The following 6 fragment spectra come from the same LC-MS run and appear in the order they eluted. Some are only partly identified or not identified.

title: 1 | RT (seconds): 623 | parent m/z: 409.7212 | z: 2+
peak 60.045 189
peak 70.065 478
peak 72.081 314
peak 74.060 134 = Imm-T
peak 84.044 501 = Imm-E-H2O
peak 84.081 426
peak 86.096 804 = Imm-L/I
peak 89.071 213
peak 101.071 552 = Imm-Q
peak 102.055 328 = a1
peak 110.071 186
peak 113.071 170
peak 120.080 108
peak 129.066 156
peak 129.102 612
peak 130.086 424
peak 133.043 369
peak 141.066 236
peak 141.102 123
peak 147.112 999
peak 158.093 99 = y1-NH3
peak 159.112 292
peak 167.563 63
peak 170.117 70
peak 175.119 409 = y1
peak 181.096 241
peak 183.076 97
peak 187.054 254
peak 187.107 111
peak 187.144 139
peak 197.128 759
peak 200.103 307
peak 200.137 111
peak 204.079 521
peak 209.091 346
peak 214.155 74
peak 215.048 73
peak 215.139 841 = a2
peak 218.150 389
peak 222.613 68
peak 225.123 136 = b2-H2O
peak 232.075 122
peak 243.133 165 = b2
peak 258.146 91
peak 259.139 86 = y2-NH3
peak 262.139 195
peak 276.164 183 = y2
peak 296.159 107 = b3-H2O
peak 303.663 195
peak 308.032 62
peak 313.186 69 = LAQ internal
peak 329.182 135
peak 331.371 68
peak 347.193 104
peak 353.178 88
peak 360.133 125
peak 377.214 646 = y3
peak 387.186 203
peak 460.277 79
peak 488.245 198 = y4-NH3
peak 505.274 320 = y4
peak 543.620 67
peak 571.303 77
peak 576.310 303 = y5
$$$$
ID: ELAQTTR
Probability correct: 85%
Next best: something unlisted (15%)
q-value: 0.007; Source protein: T-complex protein 1 subunit theta (CCT8, P50990); Stretches of unproven order: E1-L2

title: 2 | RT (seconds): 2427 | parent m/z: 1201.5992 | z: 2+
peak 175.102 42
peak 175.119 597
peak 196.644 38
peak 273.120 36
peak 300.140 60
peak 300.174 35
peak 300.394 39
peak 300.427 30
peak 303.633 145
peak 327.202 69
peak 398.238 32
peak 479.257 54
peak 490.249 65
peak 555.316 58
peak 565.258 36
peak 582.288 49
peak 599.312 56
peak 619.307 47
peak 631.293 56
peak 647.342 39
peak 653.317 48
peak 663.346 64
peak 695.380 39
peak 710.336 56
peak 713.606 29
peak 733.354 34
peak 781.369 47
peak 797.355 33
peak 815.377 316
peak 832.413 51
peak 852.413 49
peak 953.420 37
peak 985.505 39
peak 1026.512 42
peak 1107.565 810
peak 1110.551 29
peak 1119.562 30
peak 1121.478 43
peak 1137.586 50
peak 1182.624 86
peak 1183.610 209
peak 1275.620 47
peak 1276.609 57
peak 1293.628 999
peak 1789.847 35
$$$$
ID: unidentified

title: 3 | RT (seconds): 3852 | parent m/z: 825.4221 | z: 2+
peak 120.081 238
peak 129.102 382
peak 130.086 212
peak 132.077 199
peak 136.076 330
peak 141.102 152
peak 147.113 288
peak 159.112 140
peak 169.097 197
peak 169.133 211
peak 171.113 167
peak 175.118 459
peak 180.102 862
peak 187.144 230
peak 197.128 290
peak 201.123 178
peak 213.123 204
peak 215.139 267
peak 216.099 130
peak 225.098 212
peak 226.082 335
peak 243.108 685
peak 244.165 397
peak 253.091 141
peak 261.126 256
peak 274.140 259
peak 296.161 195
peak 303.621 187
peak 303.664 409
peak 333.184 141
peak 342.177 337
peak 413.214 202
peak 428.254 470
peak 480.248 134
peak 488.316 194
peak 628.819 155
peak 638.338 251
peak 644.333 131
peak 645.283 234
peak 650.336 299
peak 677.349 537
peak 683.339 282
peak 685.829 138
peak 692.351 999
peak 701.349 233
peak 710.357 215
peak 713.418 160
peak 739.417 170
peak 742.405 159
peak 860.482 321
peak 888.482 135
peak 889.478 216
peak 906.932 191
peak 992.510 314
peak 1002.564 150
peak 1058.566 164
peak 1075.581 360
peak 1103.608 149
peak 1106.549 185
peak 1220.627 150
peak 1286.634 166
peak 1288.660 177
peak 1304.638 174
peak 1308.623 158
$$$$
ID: no confident match

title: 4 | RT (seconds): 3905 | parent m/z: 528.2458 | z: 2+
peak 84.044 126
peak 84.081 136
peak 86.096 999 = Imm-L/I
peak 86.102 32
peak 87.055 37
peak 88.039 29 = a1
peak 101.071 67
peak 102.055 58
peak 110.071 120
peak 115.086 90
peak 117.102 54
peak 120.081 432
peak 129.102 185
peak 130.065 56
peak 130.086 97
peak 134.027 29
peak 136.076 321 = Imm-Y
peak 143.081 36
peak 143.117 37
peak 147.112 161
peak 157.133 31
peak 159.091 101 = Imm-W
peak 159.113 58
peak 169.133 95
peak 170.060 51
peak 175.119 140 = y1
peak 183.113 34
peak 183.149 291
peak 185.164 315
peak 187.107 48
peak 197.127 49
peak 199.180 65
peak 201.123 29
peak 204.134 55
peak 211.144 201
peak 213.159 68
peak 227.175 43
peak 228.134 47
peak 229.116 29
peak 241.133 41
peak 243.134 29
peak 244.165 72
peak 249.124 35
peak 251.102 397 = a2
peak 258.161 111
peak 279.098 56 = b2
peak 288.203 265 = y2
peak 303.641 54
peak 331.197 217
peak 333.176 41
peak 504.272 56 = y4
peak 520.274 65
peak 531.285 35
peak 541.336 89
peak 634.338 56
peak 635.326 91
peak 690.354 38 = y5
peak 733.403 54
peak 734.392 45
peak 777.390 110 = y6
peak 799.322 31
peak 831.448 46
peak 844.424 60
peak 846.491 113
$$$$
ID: DYSWTDIR
Probability correct: 50%
Next best: something unlisted (50%)

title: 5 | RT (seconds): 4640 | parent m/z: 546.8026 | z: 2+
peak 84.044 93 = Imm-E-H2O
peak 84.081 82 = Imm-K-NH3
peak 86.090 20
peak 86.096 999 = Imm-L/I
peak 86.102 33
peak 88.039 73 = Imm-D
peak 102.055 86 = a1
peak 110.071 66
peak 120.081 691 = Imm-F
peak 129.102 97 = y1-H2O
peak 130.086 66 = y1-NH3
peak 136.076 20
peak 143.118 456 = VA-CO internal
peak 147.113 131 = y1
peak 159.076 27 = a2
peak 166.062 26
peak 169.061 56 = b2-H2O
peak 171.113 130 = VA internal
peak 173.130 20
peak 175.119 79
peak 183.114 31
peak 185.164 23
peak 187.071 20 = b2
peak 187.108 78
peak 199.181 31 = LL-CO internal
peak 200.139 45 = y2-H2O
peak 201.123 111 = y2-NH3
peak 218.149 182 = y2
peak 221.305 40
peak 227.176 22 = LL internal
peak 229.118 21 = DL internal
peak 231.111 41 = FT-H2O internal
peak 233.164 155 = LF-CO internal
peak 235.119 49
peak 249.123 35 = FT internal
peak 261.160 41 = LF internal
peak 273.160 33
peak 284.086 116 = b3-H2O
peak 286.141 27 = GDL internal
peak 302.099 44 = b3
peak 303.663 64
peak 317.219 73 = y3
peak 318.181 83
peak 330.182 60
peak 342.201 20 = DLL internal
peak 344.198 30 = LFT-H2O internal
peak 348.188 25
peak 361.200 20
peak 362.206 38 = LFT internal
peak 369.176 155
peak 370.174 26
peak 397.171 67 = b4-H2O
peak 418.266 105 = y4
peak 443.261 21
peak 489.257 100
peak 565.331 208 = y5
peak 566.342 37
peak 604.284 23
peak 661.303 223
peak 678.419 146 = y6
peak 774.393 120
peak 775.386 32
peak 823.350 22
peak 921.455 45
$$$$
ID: EGDLLFTVAK
Probability correct: 90%
Next best: n/a
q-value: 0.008; Source protein: Eukaryotic translation initiation factor 3 subunit I (EIF3I, Q13347); Stretches of unproven order: E1-G2

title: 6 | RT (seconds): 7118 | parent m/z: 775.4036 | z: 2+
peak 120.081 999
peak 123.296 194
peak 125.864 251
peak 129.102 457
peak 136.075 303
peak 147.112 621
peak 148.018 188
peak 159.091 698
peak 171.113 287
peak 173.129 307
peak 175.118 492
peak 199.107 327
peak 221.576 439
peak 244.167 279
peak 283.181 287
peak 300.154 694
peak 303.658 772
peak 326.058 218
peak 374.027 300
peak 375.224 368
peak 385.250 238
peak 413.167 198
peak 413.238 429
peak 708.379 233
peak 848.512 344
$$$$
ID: unidentified

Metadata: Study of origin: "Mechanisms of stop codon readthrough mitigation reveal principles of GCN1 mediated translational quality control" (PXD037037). The study covers Caenorhabditis elegans and Homo sapiens. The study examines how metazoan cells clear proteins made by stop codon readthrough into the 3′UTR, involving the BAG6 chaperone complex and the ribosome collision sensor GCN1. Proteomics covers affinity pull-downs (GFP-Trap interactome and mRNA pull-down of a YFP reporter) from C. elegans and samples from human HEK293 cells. Digested with trypsin. Spectra were recorded on Q Exactive HF using HCD fragmentation.